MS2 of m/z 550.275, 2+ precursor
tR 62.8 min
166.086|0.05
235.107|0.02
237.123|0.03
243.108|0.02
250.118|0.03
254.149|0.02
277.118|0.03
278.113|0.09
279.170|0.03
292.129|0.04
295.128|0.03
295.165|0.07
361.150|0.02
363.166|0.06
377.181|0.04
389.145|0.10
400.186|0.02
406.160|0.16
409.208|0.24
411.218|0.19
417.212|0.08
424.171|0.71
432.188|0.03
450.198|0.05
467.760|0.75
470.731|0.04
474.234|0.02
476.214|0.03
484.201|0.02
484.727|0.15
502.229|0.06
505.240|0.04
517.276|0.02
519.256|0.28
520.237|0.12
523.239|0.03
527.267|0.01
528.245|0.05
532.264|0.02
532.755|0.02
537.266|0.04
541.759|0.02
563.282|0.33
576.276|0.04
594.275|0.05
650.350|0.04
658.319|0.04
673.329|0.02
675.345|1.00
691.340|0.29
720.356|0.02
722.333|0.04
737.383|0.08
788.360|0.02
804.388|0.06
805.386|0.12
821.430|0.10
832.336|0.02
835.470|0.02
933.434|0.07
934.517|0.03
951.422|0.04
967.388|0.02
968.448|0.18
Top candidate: AYQSIQNYL
Conf.: 0.99
Formula: C50H74N12O16 | Share of listed intensity explained: 32% | Bonds covered: 7 of 8 | Protein: ER degradation-enhancing alpha-mannosidase-like protein 1 (EDEM1, Q92611) | Protein's organism: Homo sapiens | Measured neutral mass: 1098.535 Da | Residues whose order the peaks leave open: A1-Y2
Peak assignments:
563.28,b5
691.34,b6
519.26,y4-18
409.21,y3
968.45,b8
520.24,y4-17
805.39,b7
737.38,y6
295.17,y2
363.17,b3
450.20,b4
650.35,y5
537.27,y4
951.42,b8-17
432.19,b4-18
541.76,p-17(2+)
235.11,b2
673.33,b6-18
788.36,b7-17
720.36,y6-17
Looks chimeric with: NYVQAVEEF, 2+, precursor 549.76. Ions: y1 166.09, b2 278.11, y2 295.13, b3 377.18, y3 424.17, b4 505.24, y4 523.24, b5 576.28, y5 594.28, b6 675.35, y6 722.33, b7 804.39, b8 933.43

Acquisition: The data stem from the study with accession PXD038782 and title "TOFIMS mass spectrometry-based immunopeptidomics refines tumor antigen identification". The biological source of the sample is Homo sapiens. Sample details: extract: HLA ligand immunoaffinity purification; method: Orbitrap Fusion Lumos DDA. Measurement was carried out with no protease digestion. The experiment used CID for fragmentation.